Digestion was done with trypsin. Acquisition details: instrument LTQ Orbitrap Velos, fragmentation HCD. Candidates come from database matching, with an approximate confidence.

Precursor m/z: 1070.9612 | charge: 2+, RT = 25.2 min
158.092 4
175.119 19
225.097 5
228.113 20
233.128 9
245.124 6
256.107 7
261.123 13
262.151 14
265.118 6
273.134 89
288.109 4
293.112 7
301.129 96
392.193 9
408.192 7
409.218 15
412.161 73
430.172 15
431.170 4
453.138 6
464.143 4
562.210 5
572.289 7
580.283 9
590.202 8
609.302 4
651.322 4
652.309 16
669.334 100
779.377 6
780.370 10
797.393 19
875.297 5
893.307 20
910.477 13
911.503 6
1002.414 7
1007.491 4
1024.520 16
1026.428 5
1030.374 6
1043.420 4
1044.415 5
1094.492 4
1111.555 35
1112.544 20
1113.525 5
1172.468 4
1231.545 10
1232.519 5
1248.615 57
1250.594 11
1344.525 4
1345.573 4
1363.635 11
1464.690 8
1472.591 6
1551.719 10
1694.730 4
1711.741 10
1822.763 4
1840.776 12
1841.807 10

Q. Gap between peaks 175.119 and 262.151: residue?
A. Here the gap is 87.032, a match for serine (S) with its residue mass of 87.032.

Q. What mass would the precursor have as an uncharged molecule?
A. That works out to 2139.908 Da: (m/z − 1.00728) × 2.

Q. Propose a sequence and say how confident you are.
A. HYEC[Carbamidomethyl]STDHSNLQPYFSR - 0.99

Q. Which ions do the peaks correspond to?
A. 158.09: y1-NH3, 175.12: y1, 225.10: internal HS, 233.13: internal PY-CO, 245.12: y2-NH3, 261.12: internal PY, 262.15: y2, 265.12: internal YE-CO, 273.13: a2, 293.11: internal YE, 301.13: b2, 392.19: y3-NH3, 408.19: internal PYF, 409.22: y3, 412.16: b3-H2O, 430.17: b3, 464.14: internal C[Carbamidomethyl]STD, 562.21: a4, 572.29: y4, 590.20: b4, 651.32: y5-H2O, 652.31: y5-NH3, 669.33: y5, 779.38: y6-H2O, 780.37: y6-NH3, 797.39: y6, 875.30: b7-H2O, 893.31: b7, 910.48: y7, 1007.49: y8-NH3, 1024.52: y8, 1030.37: b8, 1111.56: y9, 1248.62: y10, 1344.53: b11, 1363.64: y11, 1464.69: y12, 1472.59: b12, 1551.72: y13, 1694.73: y14-NH3, 1711.74: y14, 1822.76: y15-H2O, 1840.78: y15